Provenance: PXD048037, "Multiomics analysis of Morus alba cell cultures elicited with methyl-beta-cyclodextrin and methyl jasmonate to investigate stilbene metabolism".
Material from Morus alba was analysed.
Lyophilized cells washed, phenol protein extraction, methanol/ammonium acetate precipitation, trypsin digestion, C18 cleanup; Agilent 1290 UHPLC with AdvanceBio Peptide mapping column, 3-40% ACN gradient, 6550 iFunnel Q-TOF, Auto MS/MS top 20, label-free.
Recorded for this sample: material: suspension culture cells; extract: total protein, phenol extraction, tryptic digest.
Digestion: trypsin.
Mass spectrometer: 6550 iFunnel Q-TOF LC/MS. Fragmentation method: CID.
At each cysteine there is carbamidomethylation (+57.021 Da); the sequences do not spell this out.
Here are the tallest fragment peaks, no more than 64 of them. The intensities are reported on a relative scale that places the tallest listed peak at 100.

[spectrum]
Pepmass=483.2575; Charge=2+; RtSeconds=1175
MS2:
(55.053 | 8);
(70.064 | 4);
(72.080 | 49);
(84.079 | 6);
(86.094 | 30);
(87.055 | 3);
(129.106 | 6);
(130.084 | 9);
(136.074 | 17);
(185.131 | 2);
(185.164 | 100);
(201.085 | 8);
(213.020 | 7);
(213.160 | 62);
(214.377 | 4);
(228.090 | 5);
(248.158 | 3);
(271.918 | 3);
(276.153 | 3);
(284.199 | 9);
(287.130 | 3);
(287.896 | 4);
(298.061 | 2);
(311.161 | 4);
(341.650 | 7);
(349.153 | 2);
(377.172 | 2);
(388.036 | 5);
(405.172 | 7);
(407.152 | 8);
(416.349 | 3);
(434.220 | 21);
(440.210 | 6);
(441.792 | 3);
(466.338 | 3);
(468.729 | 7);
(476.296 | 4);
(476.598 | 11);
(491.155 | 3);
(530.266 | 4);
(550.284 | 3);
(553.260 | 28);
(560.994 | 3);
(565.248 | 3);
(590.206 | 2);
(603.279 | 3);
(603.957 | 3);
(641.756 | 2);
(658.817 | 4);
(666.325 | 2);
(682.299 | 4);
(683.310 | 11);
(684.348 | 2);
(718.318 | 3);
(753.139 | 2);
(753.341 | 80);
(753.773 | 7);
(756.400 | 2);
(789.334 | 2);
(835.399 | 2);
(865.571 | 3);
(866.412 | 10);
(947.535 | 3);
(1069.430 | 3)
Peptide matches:
1) VLAEGGYEK: 85%
2) something unlisted: 15%
Modifications: none
Elemental formula: C43H68N10O15
Error: +14.4 ppm
Explained intensity: 68%
Bond coverage: 5 of 8
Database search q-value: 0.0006
Protein match: GRAM domain-containing protein (L484_026039, W9R7Z9)
Position in protein: 176-184
Measured neutral mass: 964.500 Da
Order not fixed by the main ion series: G5-Y7, E8-K9
Fragment ions:
immonium V 72.080
immonium K-NH3 84.079
immonium L/I 86.094
y1-NH3 130.084
immonium Y 136.074
a2 185.164
internal AE 201.085
b2 213.160
y2 276.153
b3 284.199
y6++ 341.650
y7++ 377.172
internal EGGY 407.152
y5 553.260
y6 682.299
y7 753.341
y8 866.412